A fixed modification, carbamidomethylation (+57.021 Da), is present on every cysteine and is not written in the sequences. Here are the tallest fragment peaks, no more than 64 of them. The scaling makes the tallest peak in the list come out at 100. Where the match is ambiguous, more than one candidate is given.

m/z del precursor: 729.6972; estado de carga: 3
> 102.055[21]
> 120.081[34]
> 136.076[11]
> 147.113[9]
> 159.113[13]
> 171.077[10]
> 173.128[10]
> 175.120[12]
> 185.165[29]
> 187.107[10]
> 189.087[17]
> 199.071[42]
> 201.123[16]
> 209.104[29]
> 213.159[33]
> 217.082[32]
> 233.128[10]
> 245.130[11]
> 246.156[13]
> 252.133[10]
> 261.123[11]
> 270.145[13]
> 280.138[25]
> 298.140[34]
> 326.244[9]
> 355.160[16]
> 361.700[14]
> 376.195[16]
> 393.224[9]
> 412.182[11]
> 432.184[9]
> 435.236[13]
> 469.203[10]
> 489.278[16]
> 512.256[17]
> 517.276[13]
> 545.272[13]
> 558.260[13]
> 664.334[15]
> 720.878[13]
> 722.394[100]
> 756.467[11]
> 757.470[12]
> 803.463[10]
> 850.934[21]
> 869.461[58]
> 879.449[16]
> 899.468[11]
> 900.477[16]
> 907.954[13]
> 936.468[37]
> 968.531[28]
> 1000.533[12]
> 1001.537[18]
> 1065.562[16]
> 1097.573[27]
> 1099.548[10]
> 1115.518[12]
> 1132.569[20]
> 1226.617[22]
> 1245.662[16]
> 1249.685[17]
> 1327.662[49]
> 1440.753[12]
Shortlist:
- ESVGGGPYLTEEVFPLHEAR (confidence 0.99)
Formula: C98H147N25O32
Bonds covered: 15 of 19
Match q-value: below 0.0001
Annotation: 102.055 (a1), 120.081 (imm(F)), 136.076 (imm(Y)), 159.113 (int(SV-28)), 175.120 (y1), 187.107 (int(SV)), 189.087 (a2), 199.071 (b2-18), 217.082 (b2), 233.128 (int(PY-28)), 245.130 (int(FP)), 246.156 (y2), 261.123 (int(PY)), 298.140 (b3-18), 355.160 (b4-18), 361.700 (y6^2), 412.182 (b5-18), 435.236 (y7^2), 469.203 (b6-18), 512.256 (y4), 664.334 (y11^2), 720.878 (y12^2), 722.394 (y6), 850.934 (y14^2), 869.461 (y7), 879.449 (y15^2), 907.954 (y16^2), 936.468 (y17^2), 968.531 (y8), 1097.573 (y9), 1226.617 (y10), 1327.662 (y11), 1440.753 (y12)

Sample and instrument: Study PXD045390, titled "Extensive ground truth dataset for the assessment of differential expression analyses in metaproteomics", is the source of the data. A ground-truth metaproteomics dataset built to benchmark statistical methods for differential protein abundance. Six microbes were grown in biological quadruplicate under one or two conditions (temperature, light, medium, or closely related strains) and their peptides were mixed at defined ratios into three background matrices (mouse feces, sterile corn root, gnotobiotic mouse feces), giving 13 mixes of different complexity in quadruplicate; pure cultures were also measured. Protease for the digest: trypsin. The measurements used Orbitrap Exploris 480 as the mass spectrometer and HCD for fragmentation.